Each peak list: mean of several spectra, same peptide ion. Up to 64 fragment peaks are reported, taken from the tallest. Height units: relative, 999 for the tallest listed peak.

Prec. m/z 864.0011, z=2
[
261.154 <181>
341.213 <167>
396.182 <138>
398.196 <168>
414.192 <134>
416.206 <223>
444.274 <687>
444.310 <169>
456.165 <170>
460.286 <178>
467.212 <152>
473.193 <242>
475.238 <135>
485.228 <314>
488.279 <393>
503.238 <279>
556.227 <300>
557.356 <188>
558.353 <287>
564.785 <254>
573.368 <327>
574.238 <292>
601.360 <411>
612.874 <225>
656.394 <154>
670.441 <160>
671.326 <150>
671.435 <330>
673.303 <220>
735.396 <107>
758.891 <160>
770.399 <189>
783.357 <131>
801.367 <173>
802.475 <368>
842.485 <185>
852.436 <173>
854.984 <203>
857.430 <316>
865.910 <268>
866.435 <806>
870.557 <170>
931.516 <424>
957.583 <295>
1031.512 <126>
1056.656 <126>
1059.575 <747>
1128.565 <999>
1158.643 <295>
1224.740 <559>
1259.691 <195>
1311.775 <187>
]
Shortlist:
1) ASSVASPAVSSLLLPSLK (fairly confident)
Elemental formula: C77H135N19O25
Calculated mass: 1725.9877 Da
Share of listed intensity explained: 33%
Bonds covered: 8 of 17
Residues whose order the peaks leave open: A1-A5, P7-A8, S11-L12, P15-K18
Peak assignments:
[
261.154 <181> = ?
341.213 <167> = ?
396.182 <138> = ?
398.196 <168> = b5-H2O
414.192 <134> = ?
416.206 <223> = b5
444.274 <687> = y4
444.310 <169> = ?
456.165 <170> = ?
460.286 <178> = ?
467.212 <152> = ?
473.193 <242> = ?
475.238 <135> = a6
485.228 <314> = b6-H2O
488.279 <393> = ?
503.238 <279> = b6
556.227 <300> = ?
557.356 <188> = y5
558.353 <287> = ?
564.785 <254> = ?
573.368 <327> = ?
574.238 <292> = ?
601.360 <411> = ?
612.874 <225> = y12++
656.394 <154> = y13++
670.441 <160> = y6
671.326 <150> = b8
671.435 <330> = ?
673.303 <220> = ?
735.396 <107> = ?
758.891 <160> = ?
770.399 <189> = b9
783.357 <131> = ?
801.367 <173> = ?
802.475 <368> = ?
842.485 <185> = ?
852.436 <173> = ?
854.984 <203> = parent-H2O++
857.430 <316> = b10
865.910 <268> = ?
866.435 <806> = ?
870.557 <170> = y8
931.516 <424> = ?
957.583 <295> = y9
1031.512 <126> = ?
1056.656 <126> = y10
1059.575 <747> = ?
1128.565 <999> = ?
1158.643 <295> = ?
1224.740 <559> = y12
1259.691 <195> = ?
1311.775 <187> = y13
]

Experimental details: Sample from Zea mays. Fragmented by CID.